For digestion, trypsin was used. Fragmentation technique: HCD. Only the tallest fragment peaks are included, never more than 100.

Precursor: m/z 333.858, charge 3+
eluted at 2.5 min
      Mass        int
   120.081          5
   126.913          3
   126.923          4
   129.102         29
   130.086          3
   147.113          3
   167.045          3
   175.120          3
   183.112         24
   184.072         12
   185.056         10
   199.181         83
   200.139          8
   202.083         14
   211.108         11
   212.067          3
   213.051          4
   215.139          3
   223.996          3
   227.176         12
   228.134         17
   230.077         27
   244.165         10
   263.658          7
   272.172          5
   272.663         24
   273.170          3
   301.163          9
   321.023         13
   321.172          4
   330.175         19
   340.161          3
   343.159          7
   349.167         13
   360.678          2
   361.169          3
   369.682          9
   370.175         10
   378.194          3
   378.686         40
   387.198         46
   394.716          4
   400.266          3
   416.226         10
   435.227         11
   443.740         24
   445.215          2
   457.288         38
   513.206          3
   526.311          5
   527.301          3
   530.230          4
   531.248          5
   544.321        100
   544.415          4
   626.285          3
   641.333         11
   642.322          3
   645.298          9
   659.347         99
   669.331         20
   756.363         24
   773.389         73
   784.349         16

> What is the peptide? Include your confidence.
IINDSGRPK
P(correct): 0.99

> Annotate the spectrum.
y1-H2O 129.10 | y1-NH3 130.09 | y1 147.11 | a2 199.18 | IN-CO internal 200.14 | ND-CO internal 202.08 | b2 227.18 | IN internal 228.13 | ND internal 230.08 | y2 244.17 | y5-H2O++ 263.66 | y5++ 272.66 | SGR internal 301.16 | y6-H2O++ 321.17 | y6++ 330.18 | IND internal 343.16 | y7-H2O++ 378.19 | y7-NH3++ 378.69 | y7++ 387.20 | y3 400.27 | y8-NH3++ 435.23 | y8++ 443.74 | y4 457.29 | y5-H2O 526.31 | y5 544.32 | y6-H2O 641.33 | y6-NH3 642.32 | y6 659.35 | y7-NH3 756.36 | y7 773.39

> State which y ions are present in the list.
y1, y2, y3, y4, y5, y6, y7 and y8.

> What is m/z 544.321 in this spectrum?
The signal at m/z 544.321 corresponds to y5, namely the last 5 residues (SGRPK), charge 1+.

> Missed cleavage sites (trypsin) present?
There are none.